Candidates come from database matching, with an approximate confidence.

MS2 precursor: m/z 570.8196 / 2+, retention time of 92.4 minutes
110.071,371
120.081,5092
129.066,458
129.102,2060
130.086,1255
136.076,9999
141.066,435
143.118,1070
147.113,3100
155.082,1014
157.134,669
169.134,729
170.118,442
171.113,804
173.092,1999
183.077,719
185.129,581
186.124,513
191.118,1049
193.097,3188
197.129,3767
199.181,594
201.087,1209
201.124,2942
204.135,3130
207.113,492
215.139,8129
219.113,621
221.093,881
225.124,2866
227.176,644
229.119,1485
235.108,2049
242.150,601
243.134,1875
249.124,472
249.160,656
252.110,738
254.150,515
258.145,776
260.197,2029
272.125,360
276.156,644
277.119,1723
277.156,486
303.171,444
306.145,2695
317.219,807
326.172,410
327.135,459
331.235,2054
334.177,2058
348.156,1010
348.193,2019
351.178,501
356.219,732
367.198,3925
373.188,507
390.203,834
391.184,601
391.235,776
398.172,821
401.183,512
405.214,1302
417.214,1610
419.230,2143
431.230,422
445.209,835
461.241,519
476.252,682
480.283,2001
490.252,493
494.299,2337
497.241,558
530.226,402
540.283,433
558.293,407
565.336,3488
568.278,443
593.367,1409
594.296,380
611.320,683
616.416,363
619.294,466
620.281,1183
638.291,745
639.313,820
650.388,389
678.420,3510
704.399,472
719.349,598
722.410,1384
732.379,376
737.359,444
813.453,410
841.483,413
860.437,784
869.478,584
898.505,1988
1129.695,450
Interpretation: ELGYLAYAIK, 99%
Modifications: none
Elemental formula: C55H85N11O15
Calculated monoisotopic mass: 1139.6227 Da
Bonds covered: 8 of 9
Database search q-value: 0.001
Species: Fusobacterium nucleatum
Precursor neutral mass: 1139.625 Da
Stretches of unproven order: E1-L2
Matched peaks: 129.10 -> y1-H2O, 130.09 -> y1-NH3, 136.08 -> immonium Y, 147.11 -> y1, 215.14 -> a2, 225.12 -> b2-H2O, 243.13 -> b2, 260.20 -> y2, 306.15 -> int(AYA), 331.24 -> y3, 334.18 -> int(LGY), 348.19 -> int(YLA), 405.21 -> int(GYLA), 419.23 -> int(LAYA), 445.21 -> b4-H2O, 494.30 -> y4, 558.29 -> b5-H2O, 565.34 -> y5, 678.42 -> y6, 841.48 -> y7, 898.51 -> y8

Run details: organism=Fusobacterium nucleatum subsp. nucleatum ATCC 23726. Recorded for this sample: strain: ATCC 23726; material: cells; genome: NZ_CP028109.1. The proteins underwent trypsin digestion. Precursors were fragmented using HCD; instrument: Orbitrap Fusion.